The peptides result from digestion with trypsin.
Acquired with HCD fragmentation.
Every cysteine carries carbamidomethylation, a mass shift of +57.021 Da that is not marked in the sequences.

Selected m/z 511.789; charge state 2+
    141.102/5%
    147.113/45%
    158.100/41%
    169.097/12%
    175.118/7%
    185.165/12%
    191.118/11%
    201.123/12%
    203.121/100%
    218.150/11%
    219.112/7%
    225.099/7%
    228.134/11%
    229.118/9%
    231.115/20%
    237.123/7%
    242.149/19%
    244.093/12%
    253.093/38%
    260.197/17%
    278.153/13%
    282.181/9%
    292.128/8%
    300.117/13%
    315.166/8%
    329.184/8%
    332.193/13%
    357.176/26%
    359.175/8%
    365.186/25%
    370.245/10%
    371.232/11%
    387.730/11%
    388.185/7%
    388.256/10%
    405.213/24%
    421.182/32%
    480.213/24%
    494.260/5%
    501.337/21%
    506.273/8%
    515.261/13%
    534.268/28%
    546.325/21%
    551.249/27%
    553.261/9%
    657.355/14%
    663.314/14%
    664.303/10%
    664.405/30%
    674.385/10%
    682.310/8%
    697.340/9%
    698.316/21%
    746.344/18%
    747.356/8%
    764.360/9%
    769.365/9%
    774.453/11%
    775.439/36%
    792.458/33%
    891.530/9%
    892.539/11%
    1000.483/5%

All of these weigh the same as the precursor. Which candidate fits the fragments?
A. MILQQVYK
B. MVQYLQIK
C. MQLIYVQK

MVQYLQIK, listed as B.

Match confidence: 99%
Ion assignments: 147.113 (y1); 260.197 (y2); 388.256 (y3); 501.337 (y4); 664.405 (y5); 792.458 (y6); 891.530 (y7); 231.115 (b2); 359.175 (b3); 370.245 (y3-H2O); 371.232 (y3-NH3); 775.439 (y6-NH3); 746.344 (b6-NH3); 203.121 (a2); 405.213 (int(QYL))